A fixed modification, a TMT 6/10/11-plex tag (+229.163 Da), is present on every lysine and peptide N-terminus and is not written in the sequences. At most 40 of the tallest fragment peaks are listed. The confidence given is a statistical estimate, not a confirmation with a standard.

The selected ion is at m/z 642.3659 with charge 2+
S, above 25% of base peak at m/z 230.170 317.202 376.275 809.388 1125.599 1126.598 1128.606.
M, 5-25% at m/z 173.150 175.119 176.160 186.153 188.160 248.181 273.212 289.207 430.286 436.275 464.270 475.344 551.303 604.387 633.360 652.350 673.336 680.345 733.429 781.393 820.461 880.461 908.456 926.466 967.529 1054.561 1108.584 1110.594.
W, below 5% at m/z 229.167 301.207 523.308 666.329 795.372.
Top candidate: SFSEEVK
Certainty: 0.99
Formula: C52[13C]8H96N10[15N]2O18 | Mass error: -0.2 ppm | Explained intensity: 62% | Protein: Pre-mRNA-splicing regulator female-lethal(2)D (fl(2)d, Q9Y091) | Measured neutral mass: 1282.717 Da | Residues whose order the peaks leave open: none
Annotated peaks: 230.170 is whole tag; 289.207 is a(1); 317.202 is b(1); 376.275 is y(1); 436.275 is a(2); 464.270 is b(2); 475.344 is y(2); 523.308 is a(3); 551.303 is b(3); 604.387 is y(3); 633.360 is precursor-18^2+; 652.350 is a(4); 680.345 is b(4); 733.429 is y(4); 781.393 is a(5); 809.388 is b(5); 820.461 is y(5); 880.461 is a(6); 908.456 is b(6); 967.529 is y(6)

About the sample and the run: The origin of the sample is Drosophila melanogaster. The protease here was trypsin. Fragmentation: HCD; instrument: Orbitrap Fusion.